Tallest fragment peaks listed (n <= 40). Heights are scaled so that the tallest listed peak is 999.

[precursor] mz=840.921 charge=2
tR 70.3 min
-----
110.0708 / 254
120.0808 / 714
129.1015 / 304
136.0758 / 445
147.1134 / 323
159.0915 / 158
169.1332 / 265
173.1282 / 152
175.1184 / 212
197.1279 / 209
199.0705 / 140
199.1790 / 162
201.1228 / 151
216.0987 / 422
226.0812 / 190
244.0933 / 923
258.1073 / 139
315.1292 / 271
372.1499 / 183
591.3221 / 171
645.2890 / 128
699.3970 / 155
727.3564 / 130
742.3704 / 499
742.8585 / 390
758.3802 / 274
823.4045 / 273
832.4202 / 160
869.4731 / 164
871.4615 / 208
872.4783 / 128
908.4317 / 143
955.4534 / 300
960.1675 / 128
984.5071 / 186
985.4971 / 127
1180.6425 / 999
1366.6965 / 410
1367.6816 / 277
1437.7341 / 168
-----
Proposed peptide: NEAGEPVDWFIIYK
Est. probability: 90%
PTMs: none; Explained intensity: 61%; Backbone bonds with an ion: 6 of 13; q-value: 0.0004; Neutral mass: 1679.827 Da
Peak annotations:
ion	m/z
F immonium	120.0808
y1-H2O	129.1015
Y immonium	136.0758
y1	147.1134
W immonium	159.0915
internal PV-CO	169.1332
internal PV	197.1279
a2	216.0987
b2-H2O	226.0812
b2	244.0933
internal EAG	258.1073
b3	315.1292
b4	372.1499
internal PVDWFI	758.3802
precursor-NH3^2	832.4202
y7	984.5071
y9	1180.6425
y11	1366.6965
y12	1437.7341

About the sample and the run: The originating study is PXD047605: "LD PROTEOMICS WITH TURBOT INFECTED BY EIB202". The sample comes from Scophthalmus maximus. Sample conditions: material: liver lipid droplets; time: 48 hours post-injection; treatment: PBS injection (control). Enzymatic digestion was performed using trypsin. The instrument in this experiment was Q Exactive HF; ions were fragmented by HCD.